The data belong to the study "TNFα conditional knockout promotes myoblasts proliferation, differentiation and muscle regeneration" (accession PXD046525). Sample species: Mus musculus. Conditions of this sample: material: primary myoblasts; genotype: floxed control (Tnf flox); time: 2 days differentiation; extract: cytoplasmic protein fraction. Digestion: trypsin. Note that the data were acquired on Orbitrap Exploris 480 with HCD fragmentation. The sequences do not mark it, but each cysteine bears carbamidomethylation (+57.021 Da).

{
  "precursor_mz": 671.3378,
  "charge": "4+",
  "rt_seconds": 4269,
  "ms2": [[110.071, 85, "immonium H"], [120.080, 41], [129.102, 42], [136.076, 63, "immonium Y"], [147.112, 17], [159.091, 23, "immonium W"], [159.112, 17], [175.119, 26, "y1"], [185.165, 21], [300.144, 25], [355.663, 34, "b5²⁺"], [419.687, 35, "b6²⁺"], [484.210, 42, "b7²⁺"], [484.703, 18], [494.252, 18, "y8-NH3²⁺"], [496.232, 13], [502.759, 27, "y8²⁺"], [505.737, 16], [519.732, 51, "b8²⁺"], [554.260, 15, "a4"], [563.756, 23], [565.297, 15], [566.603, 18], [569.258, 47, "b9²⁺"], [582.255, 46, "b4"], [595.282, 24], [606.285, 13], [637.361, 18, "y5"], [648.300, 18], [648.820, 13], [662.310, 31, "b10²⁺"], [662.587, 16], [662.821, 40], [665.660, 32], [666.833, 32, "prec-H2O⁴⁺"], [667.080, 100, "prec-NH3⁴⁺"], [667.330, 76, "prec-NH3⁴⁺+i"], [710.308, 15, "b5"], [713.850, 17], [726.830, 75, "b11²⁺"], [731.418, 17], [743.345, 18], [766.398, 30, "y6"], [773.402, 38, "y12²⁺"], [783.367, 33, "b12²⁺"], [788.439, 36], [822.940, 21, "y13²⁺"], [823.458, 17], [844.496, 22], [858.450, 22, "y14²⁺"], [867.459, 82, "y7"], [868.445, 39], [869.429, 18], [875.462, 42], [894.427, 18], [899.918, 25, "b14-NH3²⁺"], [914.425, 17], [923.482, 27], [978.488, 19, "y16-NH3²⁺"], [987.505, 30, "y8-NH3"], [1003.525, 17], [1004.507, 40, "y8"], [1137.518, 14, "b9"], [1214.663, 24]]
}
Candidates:
  RQCHQQEAVWELLHTEVSYIR [secure, 99%]
Calculated mass: 2681.3133 Da | Share of listed intensity explained: 62% | Bond coverage: 14 of 20 | From protein: Pleckstrin homology domain-containing family G member 5 (Plekhg5, Q66T02) | Protein's organism: Mus musculus | Measured neutral mass: 2681.322 Da | Order taken from the database: R1-H4, V17-I20